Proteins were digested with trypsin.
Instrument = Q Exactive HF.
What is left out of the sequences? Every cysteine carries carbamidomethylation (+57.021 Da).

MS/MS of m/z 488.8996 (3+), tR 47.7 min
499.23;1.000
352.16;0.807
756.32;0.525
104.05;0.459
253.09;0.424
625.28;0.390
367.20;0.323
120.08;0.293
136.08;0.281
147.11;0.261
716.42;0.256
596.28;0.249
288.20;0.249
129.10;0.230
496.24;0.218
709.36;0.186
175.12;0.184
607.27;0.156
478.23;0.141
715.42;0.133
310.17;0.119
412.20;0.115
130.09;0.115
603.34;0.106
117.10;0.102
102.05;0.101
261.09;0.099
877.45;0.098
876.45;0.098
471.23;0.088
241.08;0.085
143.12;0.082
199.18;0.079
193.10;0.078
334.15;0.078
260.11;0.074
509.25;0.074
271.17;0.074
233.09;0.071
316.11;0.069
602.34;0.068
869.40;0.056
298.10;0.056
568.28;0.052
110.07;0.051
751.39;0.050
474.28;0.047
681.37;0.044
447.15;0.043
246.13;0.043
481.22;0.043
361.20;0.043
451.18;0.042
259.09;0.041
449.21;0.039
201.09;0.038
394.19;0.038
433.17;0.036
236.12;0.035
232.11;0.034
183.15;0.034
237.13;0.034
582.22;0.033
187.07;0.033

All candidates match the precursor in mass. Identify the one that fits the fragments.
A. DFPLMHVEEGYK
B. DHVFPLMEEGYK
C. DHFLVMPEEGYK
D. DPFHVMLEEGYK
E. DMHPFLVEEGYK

Answer B: DHVFPLMEEGYK. Matches among the b and y ions: 5 for A, 12 for B, 6 for C, 7 for D and 5 for E.

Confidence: 99%
Identified fragments:
147.11: y1
310.17: y2
367.20: y3
496.24: y4
625.28: y5
756.32: y6
869.40: y7
253.09: b2
352.16: b3
499.23: b4
596.28: b5
709.36: b6
129.10: y1-H2O
130.09: y1-NH3
478.23: y4-H2O
607.27: y5-H2O
334.15: b3-H2O
481.22: b4-H2O
471.23: a4
568.28: a5
681.37: a6
187.07: internal EG
233.09: internal ME-CO
237.13: internal HV
241.08: internal EE-H2O
259.09: internal EE
261.09: internal ME
298.10: internal EEG-H2O
316.11: internal EEG
447.15: internal MEEG
102.05: imm. E
104.05: imm. M
110.07: imm. H
120.08: imm. F
136.08: imm. Y